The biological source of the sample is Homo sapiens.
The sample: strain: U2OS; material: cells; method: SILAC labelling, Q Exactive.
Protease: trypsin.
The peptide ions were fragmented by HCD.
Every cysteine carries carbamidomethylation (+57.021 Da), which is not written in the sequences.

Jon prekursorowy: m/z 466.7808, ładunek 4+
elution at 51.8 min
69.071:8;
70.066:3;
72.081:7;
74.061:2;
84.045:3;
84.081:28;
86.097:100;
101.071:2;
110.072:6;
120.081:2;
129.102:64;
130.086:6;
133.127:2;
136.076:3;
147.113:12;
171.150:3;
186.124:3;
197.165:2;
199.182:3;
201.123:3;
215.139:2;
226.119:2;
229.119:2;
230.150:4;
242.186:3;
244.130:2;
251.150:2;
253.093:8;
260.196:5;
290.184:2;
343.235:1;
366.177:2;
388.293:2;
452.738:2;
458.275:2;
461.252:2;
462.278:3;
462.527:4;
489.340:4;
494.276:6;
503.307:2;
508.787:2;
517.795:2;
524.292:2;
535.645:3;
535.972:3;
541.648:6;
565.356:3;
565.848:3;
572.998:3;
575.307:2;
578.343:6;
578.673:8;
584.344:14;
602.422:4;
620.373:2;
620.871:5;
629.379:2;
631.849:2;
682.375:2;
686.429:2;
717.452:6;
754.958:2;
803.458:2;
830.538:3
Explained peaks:
L/I immonium: 86.097
y1-H2O: 129.102
K-NH3 immonium: 84.081
y15^3: 584.344
y1: 147.113
internal-DH: 253.093
y1-NH3: 130.086
y14^3: 541.648
H immonium: 110.072
y6: 717.452
b4: 494.276
y2: 260.196
y11-NH3^2: 620.871
y4: 489.340
p-NH3^4: 462.527
internal-TK: 230.150
y5: 602.422
y10^2: 565.356
internal-LD-CO: 201.123
internal-GK: 186.124
Q-NH3 immonium: 84.045
b14^3: 535.645
y7: 830.538
b2: 242.186
p-H2O^4: 462.278
internal-DHI: 366.177
Q immonium: 101.071
b9^2: 517.795
internal-HI: 251.150
y1^2: 74.061
b9-H2O^2: 508.787
y3: 388.293
y14-NH3^2: 803.458
internal-LD: 229.119
y13^3: 503.307
y11^2: 629.379
internal-KD: 244.130
y11-H2O^2: 620.373
b11^2: 631.849
internal-LT: 215.139
internal-LTK: 343.235
Candidates, best first:
#1 IKDHIQNGKLDLTKLK, very high, 99%
Modifications: none
Elemental formula: C83H146N24O24
Calculated monoisotopic mass: 1863.0942 Da
Backbone bonds with an ion: 13 of 15
Taxon: Homo sapiens